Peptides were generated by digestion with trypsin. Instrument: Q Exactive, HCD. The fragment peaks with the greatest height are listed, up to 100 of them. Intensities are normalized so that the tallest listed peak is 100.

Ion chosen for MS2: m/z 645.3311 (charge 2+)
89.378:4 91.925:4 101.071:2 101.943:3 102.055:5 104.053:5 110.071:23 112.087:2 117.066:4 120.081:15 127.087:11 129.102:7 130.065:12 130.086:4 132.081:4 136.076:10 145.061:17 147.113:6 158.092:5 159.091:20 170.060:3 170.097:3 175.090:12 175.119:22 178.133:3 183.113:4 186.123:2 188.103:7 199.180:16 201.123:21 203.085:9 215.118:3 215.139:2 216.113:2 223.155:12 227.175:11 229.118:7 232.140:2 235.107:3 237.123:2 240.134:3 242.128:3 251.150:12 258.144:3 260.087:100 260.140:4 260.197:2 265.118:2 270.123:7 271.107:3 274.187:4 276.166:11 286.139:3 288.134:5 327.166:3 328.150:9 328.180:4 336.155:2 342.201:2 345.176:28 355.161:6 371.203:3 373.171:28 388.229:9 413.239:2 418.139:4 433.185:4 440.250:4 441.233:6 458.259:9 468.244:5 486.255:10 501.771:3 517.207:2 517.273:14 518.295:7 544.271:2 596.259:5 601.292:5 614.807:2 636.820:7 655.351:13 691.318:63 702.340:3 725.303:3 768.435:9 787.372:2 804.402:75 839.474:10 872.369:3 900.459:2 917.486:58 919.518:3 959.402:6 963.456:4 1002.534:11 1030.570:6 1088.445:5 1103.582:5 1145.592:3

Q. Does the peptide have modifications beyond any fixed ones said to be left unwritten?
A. No, there is none to report.

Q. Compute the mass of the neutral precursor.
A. Neutral mass = 2 × (m/z − 1.00728) = 1288.648 Da.

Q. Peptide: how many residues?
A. Residue count: 10.

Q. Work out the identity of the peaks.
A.
* 175.119 = y_1 +R
* 276.166 = y_2 +T
* 518.295 = y_4 +LE
* 655.351 = y_5 +H
* 328.180 = y_5(2+)
* 768.435 = y_6 +L
* 839.474 = y_7 +A
* 1002.534 = y_8 +Y
* 501.771 = y_8(2+)
* 1103.582 = y_9 +T
* 288.134 = b_2 +WT
* 158.092 = y_1-17
* 270.123 = b_2-18
* 433.185 = b_3-18
* 260.140 = a_2
* 636.820 = prec-17(2+)
* 102.055 = imm E
* 110.071 = imm H
* 112.087 = imm R-17
* 136.076 = imm Y
* 159.091 = imm W

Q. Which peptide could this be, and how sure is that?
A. WTYALHLETR (fairly confident, 90%)

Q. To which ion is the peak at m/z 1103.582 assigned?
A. m/z 1103.582 is y_9: the last 9 residues (TYALHLETR), charge 1+.